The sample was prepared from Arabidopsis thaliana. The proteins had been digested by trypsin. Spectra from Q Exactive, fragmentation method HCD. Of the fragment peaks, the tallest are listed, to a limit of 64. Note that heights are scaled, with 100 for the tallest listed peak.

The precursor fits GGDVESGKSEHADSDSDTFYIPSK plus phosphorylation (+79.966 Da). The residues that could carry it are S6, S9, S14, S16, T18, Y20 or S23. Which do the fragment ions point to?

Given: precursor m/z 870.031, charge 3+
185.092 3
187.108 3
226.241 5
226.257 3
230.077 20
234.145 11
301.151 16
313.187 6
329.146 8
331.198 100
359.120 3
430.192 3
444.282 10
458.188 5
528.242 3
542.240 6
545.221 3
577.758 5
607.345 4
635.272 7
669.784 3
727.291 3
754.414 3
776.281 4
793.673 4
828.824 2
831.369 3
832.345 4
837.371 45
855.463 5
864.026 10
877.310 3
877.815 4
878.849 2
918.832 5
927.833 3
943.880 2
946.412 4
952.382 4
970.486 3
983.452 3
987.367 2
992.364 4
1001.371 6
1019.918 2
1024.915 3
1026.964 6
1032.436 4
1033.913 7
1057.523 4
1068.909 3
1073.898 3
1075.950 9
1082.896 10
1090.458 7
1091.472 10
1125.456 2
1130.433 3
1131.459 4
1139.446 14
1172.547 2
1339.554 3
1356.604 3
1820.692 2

S14 carries the modification: GGDVESGKSEHADS(+79.97)DSDTFYIPSK. Checked against b15^2 at 776.281, y9 at 1057.523 and y10 at 1172.547: S14 fits, no fit for S16. On the basis of b15^2 at 776.281, y7 at 855.463 and y9 at 1057.523, the site that fits is S14, not T18. b11^2 at 542.240, b12^2 at 577.758 and b13^2 at 635.272 will fit S14 but will not fit S9.

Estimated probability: 99%
Identified fragments: {"185.092": "internal-PS", "230.077": "b3", "234.145": "y2", "301.151": "a4", "313.187": "y3-H2O", "329.146": "b4", "331.198": "y3", "430.192": "a5", "444.282": "y4", "458.188": "b5", "542.240": "b11^2", "545.221": "b6", "577.758": "b12^2", "607.345": "y5", "635.272": "b13^2", "669.784": "b14-H3PO4^2", "727.291": "b15-H3PO4^2", "754.414": "y6", "776.281": "b15^2", "793.673": "y21^3", "837.371": "precursor-H3PO4^3", "855.463": "y7", "864.026": "precursor-H2O^3", "877.310": "b17^2", "877.815": "b17^2 M+1", "878.849": "b18-H3PO4^2", "918.832": "b18-H2O^2", "927.833": "b18^2", "946.412": "b10", "952.382": "b19-H3PO4^2", "970.486": "y8", "983.452": "y18-H3PO4^2", "992.364": "b19-H2O^2", "1001.371": "b19^2", "1026.964": "y19-H3PO4^2", "1032.436": "y18^2", "1033.913": "b20-H3PO4^2", "1057.523": "y9", "1073.898": "b20-H2O^2", "1075.950": "y19^2", "1082.896": "b20^2", "1090.458": "b21-H3PO4^2", "1130.433": "b21-H2O^2", "1131.459": "y20-H2O^2", "1139.446": "b21^2", "1172.547": "y10", "1339.554": "y11", "1356.604": "y12-H3PO4"}